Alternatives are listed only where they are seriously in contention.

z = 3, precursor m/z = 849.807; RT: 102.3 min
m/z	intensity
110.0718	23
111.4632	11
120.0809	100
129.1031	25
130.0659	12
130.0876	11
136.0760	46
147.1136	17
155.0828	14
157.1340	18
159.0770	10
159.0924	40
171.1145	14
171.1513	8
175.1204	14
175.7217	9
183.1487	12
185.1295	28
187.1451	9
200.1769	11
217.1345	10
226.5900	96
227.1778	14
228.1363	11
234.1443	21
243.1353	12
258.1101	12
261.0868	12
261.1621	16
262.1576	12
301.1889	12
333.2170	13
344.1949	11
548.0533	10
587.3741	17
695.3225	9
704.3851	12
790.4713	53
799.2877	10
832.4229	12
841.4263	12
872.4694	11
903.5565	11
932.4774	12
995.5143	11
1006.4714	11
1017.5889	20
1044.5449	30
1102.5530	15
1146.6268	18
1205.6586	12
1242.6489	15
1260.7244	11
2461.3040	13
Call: ALLGSMTEQIMLLENIGTSVLVSK - fairly confident, 90%
Modifications: none | Formula: C111H195N27O36S2 | Share of listed intensity explained: 23% | Backbone bonds with an ion: 7 of 23 | Precursor neutral mass: 2546.399 Da
Fragment assignments:
110.0718	23	?
111.4632	11	?
120.0809	100	?
129.1031	25	y1-H2O
130.0659	12	?
130.0876	11	y1-NH3
136.0760	46	?
147.1136	17	y1
155.0828	14	?
157.1340	18	a2
159.0770	10	?
159.0924	40	?
171.1145	14	?
171.1513	8	?
175.1204	14	?
175.7217	9	?
183.1487	12	?
185.1295	28	b2
187.1451	9	?
200.1769	11	?
217.1345	10	?
226.5900	96	?
227.1778	14	?
228.1363	11	?
234.1443	21	y2
243.1353	12	?
258.1101	12	?
261.0868	12	?
261.1621	16	?
262.1576	12	?
301.1889	12	?
333.2170	13	y3
344.1949	11	?
548.0533	10	?
587.3741	17	?
695.3225	9	?
704.3851	12	?
790.4713	53	y8
799.2877	10	?
832.4229	12	?
841.4263	12	?
872.4694	11	?
903.5565	11	y9
932.4774	12	?
995.5143	11	?
1006.4714	11	?
1017.5889	20	?
1044.5449	30	b10
1102.5530	15	?
1146.6268	18	?
1205.6586	12	?
1242.6489	15	?
1260.7244	11	?
2461.3040	13	?

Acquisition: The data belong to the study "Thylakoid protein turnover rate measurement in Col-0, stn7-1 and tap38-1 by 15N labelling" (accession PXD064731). Source species: Arabidopsis thaliana. The protease here was trypsin. Fragmentation by HCD; spectra measured on Orbitrap Exploris 240.